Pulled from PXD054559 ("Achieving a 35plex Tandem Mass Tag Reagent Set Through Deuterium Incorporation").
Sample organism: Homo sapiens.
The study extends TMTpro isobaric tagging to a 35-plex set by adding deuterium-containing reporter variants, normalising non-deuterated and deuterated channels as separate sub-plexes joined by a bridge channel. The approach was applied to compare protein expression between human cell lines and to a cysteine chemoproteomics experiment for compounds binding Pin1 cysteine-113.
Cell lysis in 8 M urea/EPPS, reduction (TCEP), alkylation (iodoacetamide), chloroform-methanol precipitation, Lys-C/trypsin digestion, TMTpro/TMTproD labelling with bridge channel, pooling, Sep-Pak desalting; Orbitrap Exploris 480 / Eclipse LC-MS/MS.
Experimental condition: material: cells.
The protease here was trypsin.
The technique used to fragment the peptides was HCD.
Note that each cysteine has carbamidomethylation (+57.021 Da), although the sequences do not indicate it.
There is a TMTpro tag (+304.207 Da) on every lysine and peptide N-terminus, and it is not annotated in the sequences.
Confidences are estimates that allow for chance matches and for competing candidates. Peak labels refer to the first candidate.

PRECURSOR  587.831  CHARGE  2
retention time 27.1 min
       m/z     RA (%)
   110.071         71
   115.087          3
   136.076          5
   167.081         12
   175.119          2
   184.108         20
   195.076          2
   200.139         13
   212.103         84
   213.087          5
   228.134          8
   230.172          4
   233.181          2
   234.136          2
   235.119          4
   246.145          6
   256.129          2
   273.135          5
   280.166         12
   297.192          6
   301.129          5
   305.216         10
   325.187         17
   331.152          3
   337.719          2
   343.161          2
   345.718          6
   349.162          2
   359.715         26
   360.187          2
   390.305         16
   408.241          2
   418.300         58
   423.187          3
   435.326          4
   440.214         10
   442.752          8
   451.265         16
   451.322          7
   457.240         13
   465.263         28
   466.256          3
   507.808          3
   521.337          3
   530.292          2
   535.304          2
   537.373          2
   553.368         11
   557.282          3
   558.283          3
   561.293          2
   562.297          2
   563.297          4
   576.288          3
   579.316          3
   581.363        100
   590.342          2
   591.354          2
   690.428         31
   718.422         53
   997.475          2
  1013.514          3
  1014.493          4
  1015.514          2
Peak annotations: 246.145 -> y2, 360.187 -> y3, 457.240 -> y4, 418.300 -> b1, 581.363 -> b2, 718.422 -> b3, 408.241 -> b4++, 465.263 -> b5++, 228.134 -> y2-H2O, 343.161 -> y3-NH3, 440.214 -> y4-NH3, 390.305 -> a1, 553.368 -> a2, 690.428 -> a3, 579.316 -> prec-NH3++, 184.108 -> int. PN-CO, 212.103 -> int. PN, 235.119 -> int. HP, 273.135 -> int. YH-CO, 301.129 -> int. YH, 325.187 -> int. PNI, 349.162 -> int. HPN, 110.071 -> Imm-H, 136.076 -> Imm-Y, 305.216 -> intact tag
ID: IYHPNIN
Confidence: 90%
PTMs: only the fixed ones
Chemical formula: C48[13C]7H84N12[15N]2O14
Share of listed intensity explained: 76%
Bonds covered: 5 of 6
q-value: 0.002
Precursor neutral mass: 1173.647 Da
Termini: one end was not made by the enzyme
Order not shown by the fragments: I6-N7